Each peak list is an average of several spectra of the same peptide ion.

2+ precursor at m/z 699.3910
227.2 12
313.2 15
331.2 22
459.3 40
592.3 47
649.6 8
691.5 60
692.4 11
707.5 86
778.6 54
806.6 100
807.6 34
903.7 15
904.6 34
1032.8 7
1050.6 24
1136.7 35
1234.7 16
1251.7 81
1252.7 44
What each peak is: 592.3 y5 | 691.5 y6 | 707.5 b6 | 806.6 b7 | 1136.7 b10 | 1251.7 b11 | 331.2 y3-H2O | 903.7 b8-H2O | 904.6 b8-NH3 | 1032.8 b9-NH3 | 1234.7 b11-NH3 | 459.3 y8 2+ or y4-H2O | 692.4 y6 isotope | 807.6 b7 isotope | 1252.7 b11 isotope
Proposed peptide: RPQVLLVDQSDK (90%)
Calculated monoisotopic mass: 1396.7674 Da; Matched intensity: 85%; Order taken from the database: R1-L6, D8-S10

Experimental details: The material is from Zea mays. Precursor fragmentation: HCD. Fragment m/z values are accurate only to about 0.5.